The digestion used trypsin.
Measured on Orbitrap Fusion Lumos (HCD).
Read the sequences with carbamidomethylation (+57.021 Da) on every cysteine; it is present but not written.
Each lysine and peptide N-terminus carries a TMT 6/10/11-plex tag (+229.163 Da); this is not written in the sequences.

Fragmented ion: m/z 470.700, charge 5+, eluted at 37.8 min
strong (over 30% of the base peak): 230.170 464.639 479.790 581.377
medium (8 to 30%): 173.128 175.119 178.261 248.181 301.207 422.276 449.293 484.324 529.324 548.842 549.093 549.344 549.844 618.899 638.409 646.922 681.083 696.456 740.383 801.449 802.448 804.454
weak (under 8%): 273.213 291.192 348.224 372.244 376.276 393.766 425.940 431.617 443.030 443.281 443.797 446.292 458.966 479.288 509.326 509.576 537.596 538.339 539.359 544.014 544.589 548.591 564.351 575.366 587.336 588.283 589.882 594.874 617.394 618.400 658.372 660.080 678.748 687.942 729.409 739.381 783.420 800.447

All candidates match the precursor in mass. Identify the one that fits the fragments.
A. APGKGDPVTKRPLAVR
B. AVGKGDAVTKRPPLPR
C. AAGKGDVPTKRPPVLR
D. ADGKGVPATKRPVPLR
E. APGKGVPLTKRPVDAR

C - AAGKGDVPTKRPPVLR. Number of matched b and y ions: 2 for A, 5 for B, 16 for C, 6 for D and 3 for E.

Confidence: 99%
What each peak is:
  175.12 y1
  230.17 whole tag
  273.21 a1
  291.19 y5^2
  301.21 b1
  372.24 b2
  393.77 b4^2
  422.28 b5^2
  431.62 y9^3
  464.64 y10^3
  479.79 b6^2
  484.32 y4
  529.32 b7^2
  538.34 b10^3
  539.36 y7-NH3^2
  564.35 y5-NH3
  581.38 y5
  587.34 int GKGD
  589.88 y8-NH3^2
  638.41 y9-NH3^2
  646.92 y9^2
  660.08 y14^3
  687.94 y10-NH3^2
  696.46 y10^2